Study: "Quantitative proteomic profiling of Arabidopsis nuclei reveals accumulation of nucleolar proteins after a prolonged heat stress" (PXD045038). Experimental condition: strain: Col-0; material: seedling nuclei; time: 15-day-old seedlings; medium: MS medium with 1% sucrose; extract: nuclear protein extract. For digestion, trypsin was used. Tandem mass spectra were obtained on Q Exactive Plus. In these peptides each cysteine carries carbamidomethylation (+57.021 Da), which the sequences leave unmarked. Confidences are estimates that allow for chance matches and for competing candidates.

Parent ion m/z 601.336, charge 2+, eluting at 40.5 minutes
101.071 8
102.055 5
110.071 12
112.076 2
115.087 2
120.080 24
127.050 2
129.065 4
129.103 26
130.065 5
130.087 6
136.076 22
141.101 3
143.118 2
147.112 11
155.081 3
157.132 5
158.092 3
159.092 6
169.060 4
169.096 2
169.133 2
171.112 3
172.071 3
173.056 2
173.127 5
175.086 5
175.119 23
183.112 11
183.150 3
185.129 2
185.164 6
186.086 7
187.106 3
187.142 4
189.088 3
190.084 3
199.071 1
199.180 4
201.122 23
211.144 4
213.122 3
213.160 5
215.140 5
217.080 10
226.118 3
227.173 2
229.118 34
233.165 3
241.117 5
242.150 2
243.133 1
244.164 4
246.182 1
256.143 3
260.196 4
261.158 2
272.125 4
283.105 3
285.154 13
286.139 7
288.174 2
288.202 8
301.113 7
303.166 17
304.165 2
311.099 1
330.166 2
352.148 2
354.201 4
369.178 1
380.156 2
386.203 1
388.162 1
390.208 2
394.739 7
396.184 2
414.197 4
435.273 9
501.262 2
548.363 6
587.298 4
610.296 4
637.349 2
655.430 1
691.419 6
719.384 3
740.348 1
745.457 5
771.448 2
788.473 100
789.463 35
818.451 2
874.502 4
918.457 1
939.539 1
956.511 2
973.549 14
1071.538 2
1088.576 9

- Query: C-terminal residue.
  The residue is arginine (R).

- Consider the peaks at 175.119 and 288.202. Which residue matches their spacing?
  The residue matching the gap of 113.083 is leucine or isoleucine (L/I), residue mass 113.084.

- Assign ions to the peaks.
  imm. Q 101.071
imm. F 120.080
y(1)-NH3 158.092
int(DG) 173.056
y(1) 175.119
int(GQ) 186.086
a(2) 201.122
int(PE(+14.02)-CO) 213.122
int(QP) 226.118
b(2) 229.118
int(LF-CO) 233.165
int(PE(+14.02)) 241.117
int(LF) 261.158
b(3) 286.139
y(2) 288.202
int(DGQ) 301.113
int(PE(+14.02)L) 354.201
int(QPE(+14.02)) 369.178
a(4) 386.203
y(6)++ 394.739
b(4)-H2O 396.184
b(4) 414.197
y(3) 435.273
y(4) 548.363
y(5) 691.419
y(6)-NH3 771.448
y(6) 788.473
y(8)-NH3 956.511
y(8) 973.549
y(9)-NH3 1071.538
y(9) 1088.576

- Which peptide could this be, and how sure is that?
  LDGQPE(+14.02)LFIR (0.90)

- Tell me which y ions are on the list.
  y1, y2, y3, y4, y5, y6, y8 and y9.

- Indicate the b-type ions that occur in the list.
  b2, b3 and b4.

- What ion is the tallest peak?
  The signal at m/z 788.473 is annotated y(6): the last 6 residues (PELFIR), charge 1+.